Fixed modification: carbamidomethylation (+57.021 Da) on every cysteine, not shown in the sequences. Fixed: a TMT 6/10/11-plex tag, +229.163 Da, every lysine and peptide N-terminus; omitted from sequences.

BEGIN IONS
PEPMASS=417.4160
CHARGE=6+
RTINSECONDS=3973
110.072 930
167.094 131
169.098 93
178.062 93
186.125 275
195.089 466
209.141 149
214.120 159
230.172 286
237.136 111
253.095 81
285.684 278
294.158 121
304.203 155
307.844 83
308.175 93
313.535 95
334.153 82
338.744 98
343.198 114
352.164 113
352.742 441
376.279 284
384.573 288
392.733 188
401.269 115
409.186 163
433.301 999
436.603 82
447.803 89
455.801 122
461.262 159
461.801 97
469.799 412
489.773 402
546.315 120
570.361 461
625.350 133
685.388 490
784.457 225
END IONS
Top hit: TKP[Oxidation]HVNVGTIGHVDHGK [possible, 50%]; or TKPH[Oxidation]VNVGTIGHVDHGK [unlikely, 10%]; or something else [possible, 40%]
Peak labels (best match): 433.301: y2; 110.072: imm. H; 685.388: y4; 195.089: int(GH); 570.361: y3; 469.799: b4++; 489.773: y7++; 384.573: b6+++; 230.172: cleaved tag; 376.279: y1; 285.684: y3++; 186.125: int(VN-CO); 784.457: y5; 392.733: y5++; 409.186: int(GHVD); 461.262: y6++; 214.120: int(VN); 209.141: int(HV-CO); 625.350: y10++; 167.094: int(GH-CO); 294.158: int(GHV); 546.315: y8++; 401.269: b3++; 343.198: y4++; 352.164: int(HVD); 237.136: int(HV); 313.535: b4+++; 308.175: int(IGH); 307.844: y6+++; 436.603: b8+++; 253.095: int(DH)

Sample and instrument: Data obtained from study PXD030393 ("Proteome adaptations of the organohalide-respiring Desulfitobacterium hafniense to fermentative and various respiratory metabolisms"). Material from Desulfitobacterium hafniense DCB-2 was analysed. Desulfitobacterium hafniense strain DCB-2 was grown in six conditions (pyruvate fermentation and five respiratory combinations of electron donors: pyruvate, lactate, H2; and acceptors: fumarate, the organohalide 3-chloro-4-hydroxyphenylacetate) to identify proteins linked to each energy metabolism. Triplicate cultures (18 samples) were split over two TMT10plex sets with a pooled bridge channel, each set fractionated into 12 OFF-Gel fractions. Conditions of this sample: strain: DCB-2; material: cells; extract: OFF-Gel peptide fraction; fraction: 11. Cleaved with trypsin. Fragmentation was carried out by HCD, with Orbitrap Fusion Lumos as the instrument.